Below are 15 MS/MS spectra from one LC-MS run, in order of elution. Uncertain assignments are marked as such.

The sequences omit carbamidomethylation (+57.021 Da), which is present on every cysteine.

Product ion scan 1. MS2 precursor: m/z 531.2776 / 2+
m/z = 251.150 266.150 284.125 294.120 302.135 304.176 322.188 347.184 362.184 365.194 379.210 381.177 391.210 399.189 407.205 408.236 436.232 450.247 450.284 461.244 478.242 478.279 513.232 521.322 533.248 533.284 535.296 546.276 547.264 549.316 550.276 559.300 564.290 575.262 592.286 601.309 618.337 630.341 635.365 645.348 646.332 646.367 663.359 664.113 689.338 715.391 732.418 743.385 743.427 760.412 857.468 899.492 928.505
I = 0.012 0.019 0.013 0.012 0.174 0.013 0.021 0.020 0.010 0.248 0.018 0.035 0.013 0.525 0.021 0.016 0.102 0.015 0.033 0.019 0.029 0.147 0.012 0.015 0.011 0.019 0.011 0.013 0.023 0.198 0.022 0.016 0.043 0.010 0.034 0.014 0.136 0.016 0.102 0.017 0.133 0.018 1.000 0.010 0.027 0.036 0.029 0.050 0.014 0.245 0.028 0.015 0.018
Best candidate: VQHIANPPAD
How sure: 0.99
PTMs: none | Chemical formula: C46H72N14O15 | Theoretical neutral mass: 1060.5302 Da | Precursor neutral mass: 1060.541 Da
Fragment matches: 302.135 [y3] | 399.189 [y4] | 513.232 [y5] | 365.194 [b3] | 478.279 [b4] | 549.316 [b5] | 663.359 [b6] | 760.412 [b7] | 857.468 [b8] | 928.505 [b9] | 284.125 [y3-H2O] | 381.177 [y4-H2O] | 347.184 [b3-H2O] | 645.348 [b6-H2O] | 646.332 [b6-NH3] | 743.385 [b7-NH3] | 450.284 [a4] | 521.322 [a5] | 635.365 [a6] | 732.418 [a7] | 251.150 [internal HI] | 266.150 [internal PPA] | 322.188 [internal HIA] | 379.210 [internal QHI] | 436.232 [internal HIAN] | 450.247 [internal QHIA]

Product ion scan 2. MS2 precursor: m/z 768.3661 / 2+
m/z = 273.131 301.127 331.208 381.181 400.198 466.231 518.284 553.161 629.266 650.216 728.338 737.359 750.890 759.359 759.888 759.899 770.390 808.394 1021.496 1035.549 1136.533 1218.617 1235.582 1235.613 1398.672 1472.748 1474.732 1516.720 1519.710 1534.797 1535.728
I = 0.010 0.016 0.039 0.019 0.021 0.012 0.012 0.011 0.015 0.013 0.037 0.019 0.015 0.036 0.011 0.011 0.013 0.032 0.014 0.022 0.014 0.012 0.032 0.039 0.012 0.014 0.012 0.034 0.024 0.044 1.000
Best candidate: HYVN(deam)NVAYQN(deam)GVR
How sure: 0.70
Also possible: HYVN(deam)NVAYQ(deam)NGVR (confidence 0.15); HYVNN(deam)VAYQN(deam)GVR (confidence 0.05)
Precursor neutral mass: 1534.718 Da
Fragment matches (top candidate): 331.208 [y3] | 737.359 [y6] | 808.394 [y7] | 1021.496 [y9] | 1136.533 [y10] | 1235.613 [y11] | 1398.672 [y12] | 301.127 [b2] | 400.198 [b3] | 629.266 [b5] | 728.338 [b6] | 273.131 [a2] | 759.359 [parent-H2O 2+] | 1535.728 [parent]

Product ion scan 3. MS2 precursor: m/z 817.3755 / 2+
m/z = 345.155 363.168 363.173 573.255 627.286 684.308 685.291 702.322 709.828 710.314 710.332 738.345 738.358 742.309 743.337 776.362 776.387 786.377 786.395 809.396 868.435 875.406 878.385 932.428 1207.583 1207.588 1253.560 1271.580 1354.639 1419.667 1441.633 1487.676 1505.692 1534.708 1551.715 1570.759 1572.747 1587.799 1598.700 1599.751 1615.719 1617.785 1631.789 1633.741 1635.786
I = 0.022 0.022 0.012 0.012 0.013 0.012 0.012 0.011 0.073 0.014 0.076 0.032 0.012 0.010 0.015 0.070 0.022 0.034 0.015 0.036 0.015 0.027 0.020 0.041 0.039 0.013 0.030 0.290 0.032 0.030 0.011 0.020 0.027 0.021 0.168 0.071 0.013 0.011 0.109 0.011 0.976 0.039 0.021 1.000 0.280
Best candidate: QSFPNQGHTM(ox)NASAK
How sure: 0.90
PTMs: oxidation on M10 | Chemical formula: C67H104N22O24S | Theoretical neutral mass: 1632.7315 Da | Species: Chryseobacterium nematophagum | Precursor neutral mass: 1632.736 Da
Fragment matches: 738.345 [y7] | 875.406 [y8] | 932.428 [y9] | 1271.580 [y12] | 709.828 [y13 2+] | 1505.692 [y14] | 363.168 [b3] | 702.322 [b6] | 1207.583 [y12-CH4SO] | 1253.560 [y12-H2O] | 627.286 [y12-H2O 2+] | 1487.676 [y14-H2O] | 345.155 [b3-H2O] | 684.308 [b6-H2O] | 685.291 [b6-NH3] | 878.385 [b8-H2O] | 1633.741 [parent] | 710.332 [y13 2+ iso1]

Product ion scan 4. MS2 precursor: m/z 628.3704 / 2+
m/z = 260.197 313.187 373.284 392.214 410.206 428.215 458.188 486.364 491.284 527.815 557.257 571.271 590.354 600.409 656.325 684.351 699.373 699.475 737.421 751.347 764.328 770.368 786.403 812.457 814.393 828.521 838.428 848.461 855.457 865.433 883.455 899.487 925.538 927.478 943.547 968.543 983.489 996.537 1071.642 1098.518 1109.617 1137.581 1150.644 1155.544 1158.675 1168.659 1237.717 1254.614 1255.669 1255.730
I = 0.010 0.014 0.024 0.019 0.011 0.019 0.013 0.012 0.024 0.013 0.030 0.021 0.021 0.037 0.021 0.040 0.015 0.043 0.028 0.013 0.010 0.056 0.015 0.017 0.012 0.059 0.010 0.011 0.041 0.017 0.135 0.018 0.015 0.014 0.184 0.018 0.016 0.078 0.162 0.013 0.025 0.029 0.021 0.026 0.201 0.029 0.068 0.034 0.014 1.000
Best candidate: PSKDEVNILLK
How sure: 0.99
PTMs: none | Chemical formula: C56H98N14O18 | Theoretical neutral mass: 1254.7184 Da | Precursor neutral mass: 1254.726 Da
Fragment matches: 260.197 [y2] | 373.284 [y3] | 486.364 [y4] | 600.409 [y5] | 699.475 [y6] | 828.521 [y7] | 943.547 [y8] | 1071.642 [y9] | 1158.675 [y10] | 313.187 [b3] | 428.215 [b4] | 557.257 [b5] | 656.325 [b6] | 770.368 [b7] | 883.455 [b8] | 996.537 [b9] | 1109.617 [b10] | 925.538 [y8-H2O] | 527.815 [y9-NH3 2+] | 410.206 [b4-H2O] | 855.457 [a8] | 968.543 [a9] | 1255.730 [parent] | 458.188 [internal DEVN]

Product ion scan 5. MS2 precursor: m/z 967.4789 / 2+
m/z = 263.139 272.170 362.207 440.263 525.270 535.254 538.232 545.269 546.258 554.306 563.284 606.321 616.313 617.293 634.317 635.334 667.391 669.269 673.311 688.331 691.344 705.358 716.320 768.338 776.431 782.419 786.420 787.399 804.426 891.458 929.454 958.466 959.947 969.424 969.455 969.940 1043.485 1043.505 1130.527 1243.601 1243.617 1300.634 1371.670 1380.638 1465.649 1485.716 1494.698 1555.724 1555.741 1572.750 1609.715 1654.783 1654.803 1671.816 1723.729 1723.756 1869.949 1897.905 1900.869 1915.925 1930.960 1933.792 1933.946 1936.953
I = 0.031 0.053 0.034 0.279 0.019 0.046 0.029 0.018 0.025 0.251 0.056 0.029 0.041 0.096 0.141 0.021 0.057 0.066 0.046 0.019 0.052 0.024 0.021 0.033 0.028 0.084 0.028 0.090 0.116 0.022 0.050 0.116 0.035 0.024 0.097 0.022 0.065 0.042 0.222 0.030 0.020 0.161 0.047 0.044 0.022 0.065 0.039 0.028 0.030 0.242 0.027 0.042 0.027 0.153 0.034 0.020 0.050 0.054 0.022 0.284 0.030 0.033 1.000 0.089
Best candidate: VYVSNAGLSNM(ox)N(deam)INPAPR
How sure: 0.99
PTMs: oxidation on M11 and deamidation on N12 | Chemical formula: C82H132N24O28S | Theoretical neutral mass: 1932.9364 Da | Species: Chryseobacterium nematophagum | Precursor neutral mass: 1932.943 Da
Fragment matches: 272.170 [y2] | 440.263 [y4] | 554.306 [y5] | 667.391 [y6] | 782.419 [y7] | 929.454 [y8] | 1130.527 [y10] | 1243.617 [y11] | 1300.634 [y12] | 1371.670 [y13] | 1485.716 [y14] | 1572.750 [y15] | 1671.816 [y16] | 263.139 [b2] | 362.207 [b3] | 563.284 [b5] | 634.317 [b6] | 691.344 [b7] | 804.426 [b8] | 891.458 [b9] | 1380.638 [b13] | 1494.698 [b14] | 1555.724 [y15-NH3] | 1654.783 [y16-NH3] | 545.269 [b5-H2O] | 546.258 [b5-NH3] | 616.313 [b6-H2O] | 617.293 [b6-NH3] | 786.420 [b8-H2O] | 787.399 [b8-NH3] | 776.431 [a8] | 958.466 [parent-H2O 2+] | 1933.946 [parent]

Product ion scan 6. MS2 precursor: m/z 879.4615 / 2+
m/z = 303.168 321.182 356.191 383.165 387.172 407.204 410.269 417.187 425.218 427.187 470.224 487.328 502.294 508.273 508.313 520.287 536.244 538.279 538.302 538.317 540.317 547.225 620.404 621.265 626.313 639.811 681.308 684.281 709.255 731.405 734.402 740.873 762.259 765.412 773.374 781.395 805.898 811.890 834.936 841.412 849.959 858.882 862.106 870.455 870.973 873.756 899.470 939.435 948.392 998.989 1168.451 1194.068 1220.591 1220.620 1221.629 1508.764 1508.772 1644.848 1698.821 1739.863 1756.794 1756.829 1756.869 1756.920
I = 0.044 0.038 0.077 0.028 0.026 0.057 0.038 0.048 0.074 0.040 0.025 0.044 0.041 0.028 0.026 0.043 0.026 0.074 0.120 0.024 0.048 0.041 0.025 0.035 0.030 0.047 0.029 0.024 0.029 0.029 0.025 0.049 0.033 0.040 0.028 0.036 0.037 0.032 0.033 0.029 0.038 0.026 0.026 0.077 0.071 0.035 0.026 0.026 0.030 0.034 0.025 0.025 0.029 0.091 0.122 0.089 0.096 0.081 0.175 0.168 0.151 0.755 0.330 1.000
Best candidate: IHSSIPYTQLTVN(deam)GAR
How sure: 0.55
Precursor neutral mass: 1756.908 Da
Fragment matches: 731.405 [y7] | 1644.848 [y15] | 425.218 [b4] | 538.302 [b5] | 899.470 [b8] | 407.204 [b4-H2O] | 520.287 [b5-H2O]

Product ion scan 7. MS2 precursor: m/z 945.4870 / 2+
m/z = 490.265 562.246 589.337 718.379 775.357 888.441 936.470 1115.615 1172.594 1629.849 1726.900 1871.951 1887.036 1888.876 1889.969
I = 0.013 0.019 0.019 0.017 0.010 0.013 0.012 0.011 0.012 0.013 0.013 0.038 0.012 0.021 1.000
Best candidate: YPTKVEGQVINVEGNDK
How sure: 0.90
PTMs: none | Chemical formula: C82H132N22O29 | Theoretical neutral mass: 1888.9531 Da | Precursor neutral mass: 1888.959 Da
Fragment matches: 562.246 [y5] | 775.357 [y7] | 888.441 [y8] | 1172.594 [y11] | 1629.849 [y15] | 1726.900 [y16] | 490.265 [b4] | 589.337 [b5] | 718.379 [b6] | 1115.615 [b10] | 936.470 [parent-H2O 2+] | 1889.969 [parent]

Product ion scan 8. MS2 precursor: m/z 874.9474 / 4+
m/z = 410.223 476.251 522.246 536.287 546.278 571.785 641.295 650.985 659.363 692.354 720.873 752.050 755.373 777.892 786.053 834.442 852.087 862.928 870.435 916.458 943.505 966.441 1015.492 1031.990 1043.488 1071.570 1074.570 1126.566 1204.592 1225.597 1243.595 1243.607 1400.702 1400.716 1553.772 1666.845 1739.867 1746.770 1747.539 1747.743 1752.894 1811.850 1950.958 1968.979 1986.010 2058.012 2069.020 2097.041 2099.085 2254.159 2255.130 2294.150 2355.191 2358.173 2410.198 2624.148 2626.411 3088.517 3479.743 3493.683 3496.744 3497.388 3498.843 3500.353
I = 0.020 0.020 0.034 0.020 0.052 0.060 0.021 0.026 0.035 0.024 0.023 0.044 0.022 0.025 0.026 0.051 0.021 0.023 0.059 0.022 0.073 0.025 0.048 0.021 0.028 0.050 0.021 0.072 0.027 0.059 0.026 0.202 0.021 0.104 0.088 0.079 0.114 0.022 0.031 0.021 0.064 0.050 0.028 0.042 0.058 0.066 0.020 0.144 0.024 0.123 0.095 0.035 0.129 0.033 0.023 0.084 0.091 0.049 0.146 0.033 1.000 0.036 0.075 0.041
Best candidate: TGTN(deam)DRFIHVTPVNLSTNQPTMQGNIIHAYR
How sure: 0.75
Precursor neutral mass: 3495.760 Da
Fragment matches: 546.278 [y4] | 659.363 [y5] | 943.505 [y8] | 1071.570 [y9] | 536.287 [y9 2+] | 1400.716 [y12] | 2058.012 [y18] | 2254.159 [y20] | 752.050 [y20 3+] | 2355.191 [y21] | 1043.488 [b9] | 522.246 [b9 2+] | 571.785 [b10 2+] | 1243.607 [b11] | 1553.772 [b14] | 1666.845 [b15] | 1968.979 [b18] | 2097.041 [b19] | 852.087 [b23 3+] | 3088.517 [b28] | 692.354 [y12-NH3 2+] | 1225.597 [b11-H2O] | 1950.958 [b18-H2O] | 1204.592 [b22-H2O 2+] | 1015.492 [a9] | 870.435 [parent-H2O 4+] | 3496.744 [parent]

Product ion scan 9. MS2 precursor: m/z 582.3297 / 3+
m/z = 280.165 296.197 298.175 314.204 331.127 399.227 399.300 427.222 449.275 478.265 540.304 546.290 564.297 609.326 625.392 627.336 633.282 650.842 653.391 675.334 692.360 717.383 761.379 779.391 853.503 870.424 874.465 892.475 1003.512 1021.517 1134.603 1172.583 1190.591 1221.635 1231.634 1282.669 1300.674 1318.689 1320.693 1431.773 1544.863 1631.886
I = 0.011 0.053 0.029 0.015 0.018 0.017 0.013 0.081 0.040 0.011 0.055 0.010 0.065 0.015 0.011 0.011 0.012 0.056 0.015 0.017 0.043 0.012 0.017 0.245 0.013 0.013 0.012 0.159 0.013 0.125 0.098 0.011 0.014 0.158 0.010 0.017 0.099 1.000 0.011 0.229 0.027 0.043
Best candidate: ISILPSLQ(deam)LSQDSSKK
How sure: 0.99
PTMs: deamidation on Q8 | Chemical formula: C76H133N19O27 | Theoretical neutral mass: 1743.9618 Da | Precursor neutral mass: 1743.967 Da
Fragment matches: 449.275 [y4] | 564.297 [y5] | 692.360 [y6] | 779.391 [y7] | 892.475 [y8] | 1021.517 [y9] | 1134.603 [y10] | 1221.635 [y11] | 1318.689 [y12] | 1431.773 [y13] | 1544.863 [y14] | 1631.886 [y15] | 853.503 [b8] | 546.290 [y5-H2O] | 675.334 [y6-NH3] | 761.379 [y7-H2O] | 874.465 [y8-H2O] | 1003.512 [y9-H2O] | 1300.674 [y12-H2O] | 650.842 [y12-H2O 2+] | 296.197 [b3-H2O] | 280.165 [internal LPS-H2O] | 298.175 [internal LPS] | 331.127 [internal SQD] | 427.222 [internal PSLQ(deam)] | 540.304 [internal PSLQ(deam)L] | 627.336 [internal PSLQ(deam)LS]

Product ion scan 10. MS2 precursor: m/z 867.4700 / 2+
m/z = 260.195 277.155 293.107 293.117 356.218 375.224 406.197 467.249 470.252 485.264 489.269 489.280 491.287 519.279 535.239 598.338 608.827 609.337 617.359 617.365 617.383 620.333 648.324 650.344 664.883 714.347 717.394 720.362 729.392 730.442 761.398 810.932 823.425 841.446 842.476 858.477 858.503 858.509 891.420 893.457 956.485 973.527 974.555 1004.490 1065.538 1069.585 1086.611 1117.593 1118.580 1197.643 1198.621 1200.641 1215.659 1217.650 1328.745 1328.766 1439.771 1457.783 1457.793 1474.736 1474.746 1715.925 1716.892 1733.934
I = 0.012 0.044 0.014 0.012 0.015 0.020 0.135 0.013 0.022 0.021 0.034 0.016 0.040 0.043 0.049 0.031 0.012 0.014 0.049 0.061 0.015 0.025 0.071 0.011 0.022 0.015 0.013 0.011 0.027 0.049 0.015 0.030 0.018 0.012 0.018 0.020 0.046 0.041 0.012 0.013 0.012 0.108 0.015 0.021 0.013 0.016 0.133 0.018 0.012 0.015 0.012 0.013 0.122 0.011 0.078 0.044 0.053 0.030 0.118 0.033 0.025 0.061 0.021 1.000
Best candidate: LYELELDQIKNDLK
How sure: 0.99
PTMs: none | Chemical formula: C78H128N18O26 | Theoretical neutral mass: 1732.9247 Da | Precursor neutral mass: 1732.925 Da
Fragment matches: 260.195 [y2] | 375.224 [y3] | 489.269 [y4] | 617.359 [y5] | 730.442 [y6] | 858.503 [y7] | 973.527 [y8] | 1086.611 [y9] | 1215.659 [y10] | 1328.745 [y11] | 664.883 [y11 2+] | 1457.783 [y12] | 729.392 [y12 2+] | 810.932 [y13 2+] | 277.155 [b2] | 406.197 [b3] | 519.279 [b4] | 648.324 [b5] | 761.398 [b6] | 1004.490 [b8] | 1117.593 [b9] | 1474.746 [b12] | 1069.585 [y9-NH3] | 1197.643 [y10-H2O] | 1198.621 [y10-NH3] | 1439.771 [y12-H2O] | 491.287 [a4] | 620.333 [a5] | 858.477 [parent-H2O 2+] | 1733.934 [parent] | 356.218 [internal LEL] | 485.264 [internal ELEL] | 535.239 [internal YELE]

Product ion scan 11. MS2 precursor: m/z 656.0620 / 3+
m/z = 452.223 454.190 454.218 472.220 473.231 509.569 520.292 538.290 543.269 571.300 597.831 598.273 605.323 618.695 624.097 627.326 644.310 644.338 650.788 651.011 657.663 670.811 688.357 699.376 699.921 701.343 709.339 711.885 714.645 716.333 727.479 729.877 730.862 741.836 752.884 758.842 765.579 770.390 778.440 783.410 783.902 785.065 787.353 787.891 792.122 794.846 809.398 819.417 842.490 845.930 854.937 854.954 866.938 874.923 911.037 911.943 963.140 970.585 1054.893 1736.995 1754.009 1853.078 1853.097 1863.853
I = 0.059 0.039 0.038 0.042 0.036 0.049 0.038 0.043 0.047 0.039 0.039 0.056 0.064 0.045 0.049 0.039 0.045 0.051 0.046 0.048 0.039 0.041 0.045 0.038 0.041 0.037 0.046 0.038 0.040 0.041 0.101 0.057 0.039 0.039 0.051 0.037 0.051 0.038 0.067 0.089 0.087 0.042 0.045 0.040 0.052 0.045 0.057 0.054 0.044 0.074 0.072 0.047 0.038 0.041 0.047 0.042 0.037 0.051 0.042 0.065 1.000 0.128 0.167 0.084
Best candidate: IVNGALN(deam)ISIDKPSGIIIK
How sure: 0.35
Also possible: IVN(deam)GALNISIDKPSGIIIK (confidence 0.20)
Precursor neutral mass: 1965.164 Da
Fragment matches (top candidate): 727.479 [y7] | 970.585 [y9] | 699.921 [y13 2+] | 1754.009 [y17] | 1853.078 [y18] | 1736.995 [y17-NH3] | 778.440 [b8-H2O]

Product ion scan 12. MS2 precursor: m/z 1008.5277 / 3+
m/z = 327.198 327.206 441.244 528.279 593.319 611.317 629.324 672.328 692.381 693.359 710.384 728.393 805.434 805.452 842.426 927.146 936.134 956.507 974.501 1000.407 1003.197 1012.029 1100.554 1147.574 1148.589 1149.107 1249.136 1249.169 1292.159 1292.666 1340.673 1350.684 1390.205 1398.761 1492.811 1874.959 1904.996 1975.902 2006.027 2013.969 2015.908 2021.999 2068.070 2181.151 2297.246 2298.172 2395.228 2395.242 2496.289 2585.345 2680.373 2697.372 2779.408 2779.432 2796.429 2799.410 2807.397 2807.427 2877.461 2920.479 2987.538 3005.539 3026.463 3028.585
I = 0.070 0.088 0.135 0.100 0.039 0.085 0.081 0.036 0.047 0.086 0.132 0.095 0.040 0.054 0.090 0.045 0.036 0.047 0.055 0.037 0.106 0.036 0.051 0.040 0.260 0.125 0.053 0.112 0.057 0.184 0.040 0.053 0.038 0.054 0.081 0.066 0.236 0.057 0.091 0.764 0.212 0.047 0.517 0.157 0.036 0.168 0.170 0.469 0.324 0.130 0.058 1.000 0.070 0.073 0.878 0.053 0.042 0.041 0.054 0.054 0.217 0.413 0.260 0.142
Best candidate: NIVNSTVDIYPSQ(deam)VKDVMTISSKENLK
How sure: 0.85
PTMs: deamidation on Q13 | Chemical formula: C131H219N33O46S | Theoretical neutral mass: 3022.5533 Da | Species: Chryseobacterium nematophagum | Precursor neutral mass: 3022.561 Da
Fragment matches: 805.434 [y7] | 1492.811 [y13] | 1904.996 [y17] | 2068.070 [y18] | 2181.151 [y19] | 1148.589 [y20 2+] | 2395.242 [y21] | 2496.289 [y22] | 1292.159 [y23 2+] | 2697.372 [y24] | 2796.429 [y25] | 327.206 [b3] | 441.244 [b4] | 528.279 [b5] | 629.324 [b6] | 728.393 [b7] | 956.507 [b9] | 2877.461 [b26] | 2680.373 [y24-NH3] | 1340.673 [y24-NH3 2+] | 2779.408 [y25-NH3] | 1390.205 [y25-NH3 2+] | 611.317 [b6-H2O] | 710.384 [b7-H2O]

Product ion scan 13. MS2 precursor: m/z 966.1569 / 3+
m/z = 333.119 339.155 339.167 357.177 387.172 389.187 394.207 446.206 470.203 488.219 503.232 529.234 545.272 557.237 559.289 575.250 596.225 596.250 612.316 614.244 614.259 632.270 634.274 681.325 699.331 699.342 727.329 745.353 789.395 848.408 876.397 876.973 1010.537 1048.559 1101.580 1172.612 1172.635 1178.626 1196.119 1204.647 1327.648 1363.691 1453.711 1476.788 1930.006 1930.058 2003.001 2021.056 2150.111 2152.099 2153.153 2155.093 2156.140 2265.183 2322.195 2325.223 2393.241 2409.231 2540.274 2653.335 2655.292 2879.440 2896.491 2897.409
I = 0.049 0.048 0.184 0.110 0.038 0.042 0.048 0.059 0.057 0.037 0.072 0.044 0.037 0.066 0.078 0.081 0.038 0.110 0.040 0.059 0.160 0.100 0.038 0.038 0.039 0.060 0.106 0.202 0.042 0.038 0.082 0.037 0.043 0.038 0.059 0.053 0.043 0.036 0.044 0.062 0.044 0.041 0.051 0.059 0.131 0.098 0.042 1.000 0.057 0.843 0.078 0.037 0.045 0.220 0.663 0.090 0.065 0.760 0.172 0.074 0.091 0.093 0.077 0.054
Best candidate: EINMSGIMPGNYIISVETQ(deam)TQTVNKK
How sure: 0.30
Also possible: EINMSGIMPGNYIISVETQTQ(deam)TVNKK (confidence 0.30); EINMSGIMPGNYIISVETQTQTVN(deam)KK (confidence 0.25)
Species: Chryseobacterium nematophagum | Precursor neutral mass: 2895.449 Da
Fragment matches (top candidate): 1048.559 [y9] | 1363.691 [y12] | 1476.788 [y13] | 876.973 [y15 2+] | 2021.056 [y18] | 2152.099 [y19] | 2265.183 [y20] | 2322.195 [y21] | 2409.231 [y22] | 2540.274 [y23] | 1327.648 [y24 2+] | 357.177 [b3] | 488.219 [b4] | 575.250 [b5] | 632.270 [b6] | 745.353 [b7] | 876.397 [b8] | 1196.119 [y22-H2O 2+] | 339.167 [b3-H2O] | 470.203 [b4-H2O] | 557.237 [b5-H2O] | 614.259 [b6-H2O] | 389.187 [internal MSGI] | 446.206 [internal INMS] | 545.272 [internal PGNYI]

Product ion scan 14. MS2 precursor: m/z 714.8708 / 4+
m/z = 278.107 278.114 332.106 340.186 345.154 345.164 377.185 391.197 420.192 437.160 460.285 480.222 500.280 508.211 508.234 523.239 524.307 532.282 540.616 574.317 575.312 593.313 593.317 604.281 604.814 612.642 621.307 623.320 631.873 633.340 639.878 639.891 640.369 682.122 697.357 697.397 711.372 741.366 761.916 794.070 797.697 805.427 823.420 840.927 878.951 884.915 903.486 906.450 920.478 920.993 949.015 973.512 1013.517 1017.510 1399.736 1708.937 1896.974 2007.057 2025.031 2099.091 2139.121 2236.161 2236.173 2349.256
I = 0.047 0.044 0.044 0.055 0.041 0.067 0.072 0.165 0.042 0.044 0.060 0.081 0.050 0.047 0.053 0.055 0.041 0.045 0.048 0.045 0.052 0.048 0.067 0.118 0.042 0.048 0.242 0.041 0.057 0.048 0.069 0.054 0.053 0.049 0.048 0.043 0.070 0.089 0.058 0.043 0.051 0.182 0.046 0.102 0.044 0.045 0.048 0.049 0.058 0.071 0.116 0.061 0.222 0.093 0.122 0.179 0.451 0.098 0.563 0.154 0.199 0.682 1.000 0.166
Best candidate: MVNYIPIEGMVSQ(deam)N(deam)VLNKIHNIEAK
How sure: 0.60
Also possible: MVNYIPIEGMVSQ(deam)NVLN(deam)KIHNIEAK (confidence 0.30)
Species: Chryseobacterium nematophagum | Precursor neutral mass: 2855.454 Da
Fragment matches (top candidate): 460.285 [y4] | 574.317 [y5] | 711.372 [y6] | 639.878 [y11 2+] | 697.397 [y12 2+] | 761.916 [y13 2+] | 805.427 [y14 2+] | 1708.937 [y15] | 920.478 [y16 2+] | 1896.974 [y17] | 949.015 [y17 2+] | 1013.517 [y18 2+] | 2139.121 [y19] | 2236.161 [y20] | 2349.256 [y21] | 345.154 [b3] | 621.307 [b5] | 1017.510 [b9] | 604.281 [b5-NH3] | 593.313 [a5] | 278.114 [internal NY] | 332.106 [internal SQ(deam)N(deam)] | 340.186 [internal PIE] | 377.185 [internal VNY] | 391.197 [internal NYI]

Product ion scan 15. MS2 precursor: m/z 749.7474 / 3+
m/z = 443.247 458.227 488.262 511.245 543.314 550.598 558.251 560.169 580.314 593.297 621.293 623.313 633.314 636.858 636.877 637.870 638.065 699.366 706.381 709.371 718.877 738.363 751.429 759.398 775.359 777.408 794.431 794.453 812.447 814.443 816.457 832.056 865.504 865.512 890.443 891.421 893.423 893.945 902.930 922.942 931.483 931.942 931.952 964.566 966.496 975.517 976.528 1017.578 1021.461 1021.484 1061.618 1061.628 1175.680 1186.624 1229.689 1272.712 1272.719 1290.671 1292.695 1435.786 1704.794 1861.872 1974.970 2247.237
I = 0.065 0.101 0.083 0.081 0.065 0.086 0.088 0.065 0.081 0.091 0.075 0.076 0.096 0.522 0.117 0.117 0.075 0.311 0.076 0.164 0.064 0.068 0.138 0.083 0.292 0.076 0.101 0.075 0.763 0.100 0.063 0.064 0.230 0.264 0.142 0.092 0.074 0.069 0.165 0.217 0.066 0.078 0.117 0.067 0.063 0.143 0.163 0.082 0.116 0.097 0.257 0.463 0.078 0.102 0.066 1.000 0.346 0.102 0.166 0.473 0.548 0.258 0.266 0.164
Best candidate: TQLDIQIYPNPVTEILYVK
How sure: 0.90
PTMs: none | Chemical formula: C105H167N23O31 | Theoretical neutral mass: 2246.2198 Da | Precursor neutral mass: 2246.220 Da
Fragment matches: 865.504 [y7] | 964.566 [y8] | 1061.628 [y9] | 1175.680 [y10] | 1272.719 [y11] | 636.858 [y11 2+] | 1435.786 [y12] | 458.227 [b4] | 699.366 [b6] | 812.447 [b7] | 975.517 [b8] | 1186.624 [b10] | 794.431 [b7-H2O] | 2247.237 [parent] | 976.528 [b8 iso1]

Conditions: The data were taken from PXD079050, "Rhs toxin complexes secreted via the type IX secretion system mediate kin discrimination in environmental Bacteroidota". organism=Chryseobacterium nematophagum. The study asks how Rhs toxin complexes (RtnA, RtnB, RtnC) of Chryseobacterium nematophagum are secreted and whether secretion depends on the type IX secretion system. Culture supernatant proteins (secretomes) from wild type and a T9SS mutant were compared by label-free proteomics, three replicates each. Overnight culture supernatants were filtered and proteins precipitated with TCA, then digested with trypsin by FASP. Peptides were run by nanoLC on a C18 Aurora column coupled to a timsTOF HT in DDA-PASEF mode. Recorded for this sample: material: culture supernatant (secreted proteins); genotype: wild type; time: overnight culture; extract: TCA precipitation. The digesting enzyme was trypsin. MS instrument: timsTOF HT.